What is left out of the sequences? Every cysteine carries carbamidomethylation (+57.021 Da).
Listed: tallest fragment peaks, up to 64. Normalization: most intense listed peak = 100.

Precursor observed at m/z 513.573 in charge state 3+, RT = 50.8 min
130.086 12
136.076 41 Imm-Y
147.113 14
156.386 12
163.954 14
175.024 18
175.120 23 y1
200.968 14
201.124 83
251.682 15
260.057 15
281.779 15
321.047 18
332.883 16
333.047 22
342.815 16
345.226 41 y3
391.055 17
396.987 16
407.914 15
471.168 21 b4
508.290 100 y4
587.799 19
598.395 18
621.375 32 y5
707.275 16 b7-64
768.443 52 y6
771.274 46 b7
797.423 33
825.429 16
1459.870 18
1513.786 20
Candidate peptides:
#1 HGEM[Oxidation]DGQFLYGIR - very strong
Molecular formula: C67H99N19O21S; Theoretical neutral mass: 1537.6984 Da; Bond coverage: 6 of 12; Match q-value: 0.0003; From protein: LCCL domain-containing protein (PBANKA_1300700, A0A509API0); Protein positions: 417-429; Organism: Plasmodium berghei; Measured neutral mass: 1537.697 Da

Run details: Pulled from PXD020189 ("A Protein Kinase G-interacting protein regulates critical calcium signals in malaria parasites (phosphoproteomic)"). The sample was obtained from Plasmodium berghei ANKA. Experimental condition: strain: ANKA. Digestion: trypsin. Data acquired on Orbitrap Fusion Lumos.